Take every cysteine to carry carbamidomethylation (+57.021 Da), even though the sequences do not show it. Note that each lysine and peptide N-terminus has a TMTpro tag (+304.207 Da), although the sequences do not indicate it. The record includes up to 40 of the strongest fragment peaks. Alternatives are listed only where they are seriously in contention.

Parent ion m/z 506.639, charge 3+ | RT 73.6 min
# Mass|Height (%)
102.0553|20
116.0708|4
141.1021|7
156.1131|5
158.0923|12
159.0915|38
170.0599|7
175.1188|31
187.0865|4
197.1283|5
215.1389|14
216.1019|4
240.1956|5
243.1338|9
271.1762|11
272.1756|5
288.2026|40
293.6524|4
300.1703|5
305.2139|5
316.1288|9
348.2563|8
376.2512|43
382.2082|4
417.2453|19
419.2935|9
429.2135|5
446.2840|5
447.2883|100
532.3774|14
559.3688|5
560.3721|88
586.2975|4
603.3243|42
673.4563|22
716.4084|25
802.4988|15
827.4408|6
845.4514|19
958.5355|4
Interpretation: AALLELWELR - 0.99
Mods: only the fixed ones; Elemental formula: C65[13C]7H117N15[15N]2O18; Calculated monoisotopic mass: 1516.8938 Da; Backbone bonds with an ion: 9 of 9; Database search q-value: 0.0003; Species: Homo sapiens; Neutral mass: 1516.895 Da; Residues the ladder does not order: none
Ions assigned:
- y1, 175.1188
- y2, 288.2026
- y3, 417.2453
- y4, 603.3243
- y5, 716.4084
- y6, 845.4514
- y7, 958.5355
- b1, 376.2512
- b2, 447.2883
- b3, 560.3721
- b4, 673.4563
- b5, 802.4988
- y1-NH3, 158.0923
- y2-NH3, 271.1762
- y4-NH3, 586.2975
- y4-NH3 2+, 293.6524
- y6-H2O, 827.4408
- a1, 348.2563
- a2, 419.2935
- a3, 532.3774
- internal LE-CO, 215.1389
- internal LE, 243.1338
- internal LW-CO, 272.1756
- internal LW, 300.1703
- internal WE, 316.1288
- internal ELW, 429.2135
- immonium E, 102.0553
- immonium W, 159.0915
- intact tag, 305.2139

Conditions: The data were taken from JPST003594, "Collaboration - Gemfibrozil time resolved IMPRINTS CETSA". Organism(s): Homo sapiens. Experimental condition: strain: PC3; fraction: 18. Peptides were generated by digestion with trypsin. The peptide ions were fragmented by HCD; the mass spectrometer was Q Exactive.